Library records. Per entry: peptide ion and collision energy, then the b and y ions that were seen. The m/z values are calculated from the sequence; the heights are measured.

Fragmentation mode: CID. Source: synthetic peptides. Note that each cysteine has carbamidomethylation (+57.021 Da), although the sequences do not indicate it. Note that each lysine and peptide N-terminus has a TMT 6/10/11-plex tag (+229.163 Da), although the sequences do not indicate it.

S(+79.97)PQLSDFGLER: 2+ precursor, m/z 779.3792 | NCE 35
BEGIN PEAKS
397.169[35] <b1>
417.246[1] <y3>
474.267[4] <y4>
494.221[5] <b2>
532.772[1] <y9++>
581.299[2] <y10++>
621.336[100] <y5>
622.280[31] <b3>
735.364[21] <b4>
736.362[15] <y6>
822.396[4] <b5>
823.394[15] <y7>
936.479[10] <y8>
937.423[52] <b6>
1064.537[20] <y9>
1084.491[4] <b7>
1141.513[3] <b8>
1161.590[98] <y10>
1254.597[3] <b9>
1383.640[6] <b10>
END PEAKS

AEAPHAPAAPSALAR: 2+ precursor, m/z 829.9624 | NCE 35
BEGIN PEAKS
301.207[9] <b1>
359.240[1] <y3>
430.250[55] <b2>
487.766[2] <b8++>
501.287[56] <b3>
517.309[2] <y5>
523.285[3] <b9++>
531.296[2] <y11++>
579.823[4] <y12++>
598.340[5] <b4>
614.362[16] <y6>
615.341[6] <y13++>
650.846[6] <b12++>
679.862[4] <y14++>
685.399[7] <y7>
707.388[14] <b13++>
735.399[35] <b5>
742.907[5] <b14++>
756.436[4] <y8>
806.436[59] <b6>
853.489[100] <y9>
903.489[1] <b7>
924.526[27] <y10>
974.526[6] <b8>
1045.563[13] <b9>
1061.585[8] <y11>
1142.616[1] <b10>
1158.638[97] <y12>
1229.648[29] <b11>
1300.685[1] <b12>
1358.718[9] <y14>
1413.769[2] <b13>
1484.806[9] <b14>
END PEAKS

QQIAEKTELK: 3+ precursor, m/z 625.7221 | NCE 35
BEGIN PEAKS
358.229[25] <b1>
376.276[25] <y1>
486.287[25] <b2>
489.360[40] <y2>
538.858[55] <y5++>
578.858[100] <b6++>
599.371[19] <b3>
603.379[25] <y6++>
618.402[9] <y3>
629.382[2] <b7++>
638.897[36] <y7++>
670.409[13] <b4>
693.903[73] <b8++>
695.440[32] <y8++>
719.450[25] <y4>
750.445[52] <b9++>
759.469[74] <y9++>
799.451[28] <b5>
1076.708[6] <y5>
1205.751[2] <y6>
1276.788[2] <y7>
1386.799[1] <b8>
END PEAKS

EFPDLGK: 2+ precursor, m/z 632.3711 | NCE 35
BEGIN PEAKS
331.208[13] <y4++>
359.213[46] <b1>
376.276[9] <y1>
379.734[1] <y5++>
433.297[15] <y2>
453.268[2] <y6++>
506.281[54] <b2>
546.381[100] <y3>
661.408[9] <y4>
718.361[80] <b4>
758.461[82] <y5>
831.445[7] <b5>
888.466[5] <b6>
905.529[37] <y6>
END PEAKS

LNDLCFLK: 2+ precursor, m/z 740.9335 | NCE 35
BEGIN PEAKS
343.254[8] <b1>
376.276[21] <y1>
457.297[7] <b2>
489.360[12] <y2>
572.324[100] <b3>
636.428[13] <y3>
685.408[12] <b4>
796.459[19] <y4>
845.439[13] <b5>
909.543[86] <y5>
992.507[14] <b6>
1024.570[10] <y6>
1105.591[15] <b7>
1138.613[22] <y7>
END PEAKS

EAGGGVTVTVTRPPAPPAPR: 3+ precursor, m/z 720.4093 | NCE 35
BEGIN PEAKS
269.161[2] <y5++>
272.172[3] <y2>
359.213[16] <b1>
401.732[12] <y8++>
430.250[7] <b2>
440.262[3] <y4>
479.783[2] <y9++>
487.271[4] <b3>
530.307[3] <y10++>
537.314[14] <y5>
544.293[5] <b4>
579.841[5] <y11++>
601.314[16] <b5>
608.352[4] <y6>
630.365[5] <y12++>
679.899[70] <y13++>
700.383[32] <b6>
705.404[33] <y7>
730.423[2] <y14++>
776.438[2] <b14++>
779.957[3] <y15++>
801.430[17] <b7>
802.457[100] <y8>
808.468[6] <y16++>
811.957[32] <b15++>
836.978[8] <y17++>
860.483[6] <b16++>
865.489[30] <y18++>
900.499[46] <b8>
909.010[8] <b17++>
944.528[39] <b18++>
958.558[2] <y9>
993.055[11] <b19++>
1001.547[88] <b9>
1059.606[1] <y10>
1100.615[4] <b10>
1158.674[1] <y11>
1201.663[2] <b11>
END PEAKS

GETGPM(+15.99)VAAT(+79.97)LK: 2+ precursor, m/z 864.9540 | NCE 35
BEGIN PEAKS
287.192[3] <b1>
376.276[48] <y1>
416.234[20] <b2>
489.360[100] <y2>
517.282[13] <b3>
529.780[2] <y7++>
574.303[17] <b4>
606.817[1] <y9++>
657.341[2] <y10++>
670.374[3] <y3>
671.356[2] <b5>
721.862[3] <y11++>
741.411[5] <y4>
812.448[14] <y5>
818.392[17] <b6>
911.516[4] <y6>
917.460[24] <b7>
988.497[15] <b8>
1058.552[5] <y7>
1059.534[19] <b9>
1155.605[6] <y8>
1212.626[6] <y9>
1240.548[1] <b10>
1313.674[6] <y10>
1353.632[5] <b11>
END PEAKS

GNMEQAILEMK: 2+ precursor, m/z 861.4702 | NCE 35
BEGIN PEAKS
287.192[4] <b1>
376.276[40] <y1>
401.235[22] <b2>
431.767[9] <y5++>
507.316[80] <y2>
531.315[2] <y7++>
532.275[21] <b3>
636.359[57] <y3>
661.318[63] <b4>
749.443[100] <y4>
789.376[94] <b5>
933.564[51] <y6>
973.497[94] <b7>
1061.623[40] <y7>
1086.582[53] <b8>
1190.665[23] <y8>
1215.624[78] <b9>
1321.706[11] <y9>
1346.665[29] <b10>
1435.749[5] <y10>
END PEAKS